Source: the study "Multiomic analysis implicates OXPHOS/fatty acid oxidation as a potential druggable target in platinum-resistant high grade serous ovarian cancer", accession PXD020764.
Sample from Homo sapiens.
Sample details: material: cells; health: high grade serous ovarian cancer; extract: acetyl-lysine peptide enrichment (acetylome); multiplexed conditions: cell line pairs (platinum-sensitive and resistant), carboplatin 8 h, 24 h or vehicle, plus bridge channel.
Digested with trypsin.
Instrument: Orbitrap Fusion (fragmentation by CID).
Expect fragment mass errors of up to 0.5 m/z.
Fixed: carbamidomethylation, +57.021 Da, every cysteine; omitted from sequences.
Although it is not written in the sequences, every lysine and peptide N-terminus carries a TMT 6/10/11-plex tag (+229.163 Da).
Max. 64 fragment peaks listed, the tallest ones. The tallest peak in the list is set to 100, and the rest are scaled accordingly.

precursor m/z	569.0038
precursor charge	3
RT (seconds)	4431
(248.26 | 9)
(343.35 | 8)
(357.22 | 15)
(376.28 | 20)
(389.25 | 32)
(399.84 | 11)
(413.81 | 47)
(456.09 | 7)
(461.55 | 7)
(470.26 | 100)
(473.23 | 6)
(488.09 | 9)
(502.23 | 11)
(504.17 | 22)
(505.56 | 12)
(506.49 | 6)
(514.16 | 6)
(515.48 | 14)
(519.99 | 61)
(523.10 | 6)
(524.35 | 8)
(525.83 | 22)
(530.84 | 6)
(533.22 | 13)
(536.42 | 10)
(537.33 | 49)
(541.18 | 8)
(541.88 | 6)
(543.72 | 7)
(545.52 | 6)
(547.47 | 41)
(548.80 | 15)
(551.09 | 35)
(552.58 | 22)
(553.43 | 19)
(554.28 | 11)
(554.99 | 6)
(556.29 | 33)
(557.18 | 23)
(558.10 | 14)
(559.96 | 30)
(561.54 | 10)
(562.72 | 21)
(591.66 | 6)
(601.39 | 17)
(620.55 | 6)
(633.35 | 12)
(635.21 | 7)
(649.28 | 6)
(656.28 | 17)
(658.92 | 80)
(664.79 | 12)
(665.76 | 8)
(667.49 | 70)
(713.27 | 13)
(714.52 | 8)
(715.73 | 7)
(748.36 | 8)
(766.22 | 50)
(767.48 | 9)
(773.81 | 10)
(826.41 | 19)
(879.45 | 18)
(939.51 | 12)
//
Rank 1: RGAAGALLVYDITR (99%)
Modifications: only the fixed ones
Calculated monoisotopic mass: 1703.9885 Da
Intensity explained: 47%
Cleavages seen: 7 of 13
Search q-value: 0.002
Precursor neutral mass: 1703.990 Da
Stretches of unproven order: R1-A3, A4-A6, I12-R14
Marked peaks: 470.26 = b8++ | 658.92 = b11++ | 667.49 = y5 | 519.99 = b9++ | 766.22 = y6 or b13++ | 413.81 = b7++ | 389.25 = y3 | 504.17 = y4 | 826.41 = b7 | 879.45 = y7 | 601.39 = b10++ | 357.22 = b6++ | 713.27 = b6 | 939.51 = b8 | 748.36 = y6-H2O | 649.28 = y5-H2O | 514.16 = b3